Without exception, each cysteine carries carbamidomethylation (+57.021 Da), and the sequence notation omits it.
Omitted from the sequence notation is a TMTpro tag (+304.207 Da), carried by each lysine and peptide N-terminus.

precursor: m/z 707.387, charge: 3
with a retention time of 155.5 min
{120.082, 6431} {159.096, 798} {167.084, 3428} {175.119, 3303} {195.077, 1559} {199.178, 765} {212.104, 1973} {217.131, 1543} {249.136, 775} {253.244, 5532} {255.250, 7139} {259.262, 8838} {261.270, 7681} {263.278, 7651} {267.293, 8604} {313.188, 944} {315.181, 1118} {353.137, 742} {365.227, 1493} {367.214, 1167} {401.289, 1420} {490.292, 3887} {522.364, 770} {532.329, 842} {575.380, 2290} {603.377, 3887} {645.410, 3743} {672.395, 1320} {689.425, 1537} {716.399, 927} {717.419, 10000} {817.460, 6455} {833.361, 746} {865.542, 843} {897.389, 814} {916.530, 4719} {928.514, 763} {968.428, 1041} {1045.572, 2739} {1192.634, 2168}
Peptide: AGGLNPNFEVGDIMLIR 99%
Formula: C88[13C]7H155N23[15N]2O27S; Calculated mass: 2119.1421 Da; Bond coverage: 11 of 16; Specificity: one end was not made by the enzyme; Order taken from the database: A1-G3, P6-N7, G11-D12
Ions assigned: y1 +R 175.119; y3 +LI 401.289; y4 +M 532.329; y5 +I 645.410; y7 +GD 817.460; y8 +V 916.530; y9 +E 1045.572; y10 +F 1192.634; b3 +AGG 490.292; b4 +L 603.377; b5 +N 717.419; b7 +PN 928.514; a4 575.380; a5 689.425; internal NP 212.104; immonium F 120.082

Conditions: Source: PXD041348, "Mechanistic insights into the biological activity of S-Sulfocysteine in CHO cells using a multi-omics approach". The sample was sourced from Cricetulus griseus. Recorded for this sample: run type: fraction series; strain: CHO-K1 GS; material: cells; extract: tryptic peptides, high pH reversed-phase fraction; fraction: fraction 3. The proteins were cleaved with trypsin. Which instrument? timsTOF Pro.